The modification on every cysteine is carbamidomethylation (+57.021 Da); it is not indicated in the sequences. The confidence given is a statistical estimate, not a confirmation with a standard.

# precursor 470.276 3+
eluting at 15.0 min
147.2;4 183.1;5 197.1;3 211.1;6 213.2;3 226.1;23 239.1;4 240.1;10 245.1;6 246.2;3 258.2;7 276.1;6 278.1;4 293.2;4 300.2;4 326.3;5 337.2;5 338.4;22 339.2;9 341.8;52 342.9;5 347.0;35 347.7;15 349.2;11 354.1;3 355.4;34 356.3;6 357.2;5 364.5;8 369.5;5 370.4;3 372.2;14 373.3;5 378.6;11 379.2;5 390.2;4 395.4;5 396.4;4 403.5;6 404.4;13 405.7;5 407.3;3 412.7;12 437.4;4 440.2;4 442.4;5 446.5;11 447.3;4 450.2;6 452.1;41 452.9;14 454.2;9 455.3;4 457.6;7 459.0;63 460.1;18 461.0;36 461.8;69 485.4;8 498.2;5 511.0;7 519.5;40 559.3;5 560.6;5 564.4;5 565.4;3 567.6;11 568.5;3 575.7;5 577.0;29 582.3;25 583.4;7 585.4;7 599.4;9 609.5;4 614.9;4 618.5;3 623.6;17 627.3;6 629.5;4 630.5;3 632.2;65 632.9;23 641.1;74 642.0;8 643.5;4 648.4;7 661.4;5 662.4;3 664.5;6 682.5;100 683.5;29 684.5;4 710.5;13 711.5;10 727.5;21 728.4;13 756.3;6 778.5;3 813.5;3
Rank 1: LGSLNELPPVLTR (confident, 99%)
Modifications: none; Formula: C63H109N17O19; Explained intensity: 27%; Backbone bonds with an ion: 4 of 12; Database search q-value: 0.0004; Protein match: DNA-binding protein (P5633_21835, A0AAX3RLN1); Taxon: Bacillus subtilis
Peak annotations: 240.1 [b3-H2O]; 341.8 [y6++]; 355.4 [b7-H2O++]; 364.5 [b7++]; 372.2 [y3-NH3]; 412.7 [b8++]; 485.4 [b5]; 519.5 [y9++]; 567.6 [b11++ or y10-H2O++]; 585.4 [y5]; 682.5 [y6]; 683.5 [y6 13C]; 727.5 [b7]; 728.4 [b7 13C]

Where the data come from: The biological material was derived from Bacillus subtilis subsp. subtilis str. 168. Sample details: strain: 168 trp+; material: cells (intracellular proteins); extract: Arg-C digest; method: LTQ Orbitrap Elite, CID. The experiment used CID for fragmentation. Fragments were measured at unit resolution, so match them within 0.5 m/z.